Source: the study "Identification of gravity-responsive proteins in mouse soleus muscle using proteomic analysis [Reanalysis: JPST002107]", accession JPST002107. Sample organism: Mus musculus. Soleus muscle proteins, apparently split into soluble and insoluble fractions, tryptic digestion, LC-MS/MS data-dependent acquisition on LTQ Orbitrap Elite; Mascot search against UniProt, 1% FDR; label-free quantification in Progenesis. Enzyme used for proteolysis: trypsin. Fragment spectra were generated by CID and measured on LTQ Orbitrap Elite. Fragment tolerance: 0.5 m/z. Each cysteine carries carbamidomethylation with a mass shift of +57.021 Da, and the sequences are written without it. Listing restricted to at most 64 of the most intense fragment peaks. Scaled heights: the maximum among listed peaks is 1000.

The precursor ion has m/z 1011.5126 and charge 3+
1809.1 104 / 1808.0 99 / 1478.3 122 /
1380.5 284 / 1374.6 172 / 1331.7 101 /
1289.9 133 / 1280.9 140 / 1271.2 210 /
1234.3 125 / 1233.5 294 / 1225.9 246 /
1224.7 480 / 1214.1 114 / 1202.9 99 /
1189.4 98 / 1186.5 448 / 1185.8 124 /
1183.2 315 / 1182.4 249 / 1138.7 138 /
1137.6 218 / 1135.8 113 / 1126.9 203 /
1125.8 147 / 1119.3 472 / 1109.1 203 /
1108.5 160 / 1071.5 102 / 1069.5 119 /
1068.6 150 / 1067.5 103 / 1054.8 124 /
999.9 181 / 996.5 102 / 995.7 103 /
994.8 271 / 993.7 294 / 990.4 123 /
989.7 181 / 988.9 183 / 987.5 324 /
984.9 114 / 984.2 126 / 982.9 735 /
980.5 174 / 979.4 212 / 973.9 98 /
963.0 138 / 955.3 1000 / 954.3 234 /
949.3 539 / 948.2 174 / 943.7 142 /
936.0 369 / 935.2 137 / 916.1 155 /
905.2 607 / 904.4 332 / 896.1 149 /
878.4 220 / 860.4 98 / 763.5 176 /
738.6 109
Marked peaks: 763.5 -> y6 | 878.4 -> y7 +D | 1137.6 -> y9 +MK | 1808.0 -> y15 | 904.4 -> y15(2+) | 954.3 -> y16(2+) +V | 1289.9 -> y22(2+) | 987.5 -> y26(3+) | 1125.8 -> b11 | 1224.7 -> b12 +V | 948.2 -> b18(2+) | 1108.5 -> b11-NH3 | 860.4 -> y7-H2O or y22(3+) | 1233.5 -> y10-NH3 or y21(2+) | 1138.7 -> y9 13C | 1809.1 -> y15 13C
Putative peptide: AVGPEITKTDLVPAFQNLMKDCEAEVR picked at isotope +1
Est. probability: 0.40
Runners-up: AVGPEITKTDLVPAFQN[Deamidated]LMKDCEAEVR - 0.25; AVGPEITKTDLVPAFQ[Deamidated]NLMKDCEAEVR - 0.25; something unlisted - 0.10
Protein match: Serine/threonine-protein phosphatase 2A 65 kDa regulatory subunit A alpha isoform (Ppp2r1a, Q76MZ3)
Protein's organism: Mus musculus